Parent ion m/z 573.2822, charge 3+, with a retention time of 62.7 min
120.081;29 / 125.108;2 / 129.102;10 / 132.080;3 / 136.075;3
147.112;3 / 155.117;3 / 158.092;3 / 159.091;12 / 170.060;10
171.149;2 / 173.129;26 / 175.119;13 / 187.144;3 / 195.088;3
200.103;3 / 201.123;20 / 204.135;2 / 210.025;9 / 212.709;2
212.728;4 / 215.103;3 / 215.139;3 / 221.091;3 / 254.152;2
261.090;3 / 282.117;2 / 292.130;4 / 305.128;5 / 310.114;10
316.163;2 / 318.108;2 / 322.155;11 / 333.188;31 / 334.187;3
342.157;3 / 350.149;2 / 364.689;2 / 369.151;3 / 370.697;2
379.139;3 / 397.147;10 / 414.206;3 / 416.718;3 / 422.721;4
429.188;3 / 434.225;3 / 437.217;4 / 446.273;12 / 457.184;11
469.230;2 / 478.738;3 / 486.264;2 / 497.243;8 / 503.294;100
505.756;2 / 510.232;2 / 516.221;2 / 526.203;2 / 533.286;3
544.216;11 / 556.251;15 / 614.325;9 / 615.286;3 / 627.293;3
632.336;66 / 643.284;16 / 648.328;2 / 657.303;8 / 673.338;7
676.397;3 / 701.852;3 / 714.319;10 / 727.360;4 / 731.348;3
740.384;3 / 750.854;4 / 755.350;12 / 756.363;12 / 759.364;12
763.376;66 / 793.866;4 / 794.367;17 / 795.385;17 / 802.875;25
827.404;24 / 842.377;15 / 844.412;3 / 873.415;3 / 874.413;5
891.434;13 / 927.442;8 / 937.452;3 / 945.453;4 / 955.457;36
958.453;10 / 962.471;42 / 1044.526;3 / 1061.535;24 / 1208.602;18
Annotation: 175.12 y1; 333.19 y3; 446.27 y4; 503.29 y5; 632.34 y6; 763.38 y7; 891.43 y8; 962.47 y9; 1061.54 y10; 1208.60 y11; 673.34 y12 2+; 701.85 y13 2+; 759.36 y14 2+; 802.88 y15 2+; 201.12 b2; 510.23 b5; 657.30 b6; 756.36 b7; 827.40 b8; 414.21 b8 2+; 955.46 b9; 158.09 y1-NH3; 316.16 y3-NH3; 486.26 y5-NH3; 614.33 y6-H2O; 873.42 y8-H2O; 874.41 y8-NH3; 437.22 y8-H2O 2+; 945.45 y9-NH3; 1044.53 y10-NH3; 750.85 y14-NH3 2+; 793.87 y15-H2O 2+; 794.37 y15-NH3 2+; 937.45 b9-H2O; 469.23 b9-H2O 2+; 173.13 a2; 195.09 int GH; 200.10 int AQ; 261.09 int ME; 310.11 int N[+0.9840]GH; 342.16 int GHF; 397.15 int SN[+0.9840]GH; 457.18 int N[+0.9840]GHF; 120.08 imm(F)
Leading candidate: LSN[+0.9840]GHFVAQMEGLGTR 99%
PTMs: deamidation on N3
Formula: C73H116N22O24S
Theoretical neutral mass: 1716.8254 Da
Mass error: -0.3 ppm
Backbone bonds with an ion: 14 of 15
Source protein: Laminin subunit alpha-5 (LAMA5, O15230)
Residues: 3396-3411
Neutral mass: 1716.825 Da
Residues whose order the peaks leave open: G14-T15

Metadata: The sample under study is from Homo sapiens. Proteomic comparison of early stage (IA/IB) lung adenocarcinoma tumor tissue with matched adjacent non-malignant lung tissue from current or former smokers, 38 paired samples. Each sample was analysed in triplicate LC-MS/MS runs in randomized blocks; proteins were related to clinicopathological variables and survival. The sample: material: lung tissue; clinical group: adjacent non-malignant lung tissue; method: nanoLC-MS/MS, Q Exactive Plus, data-dependent, label-free. The spectra were recorded with HCD fragmentation.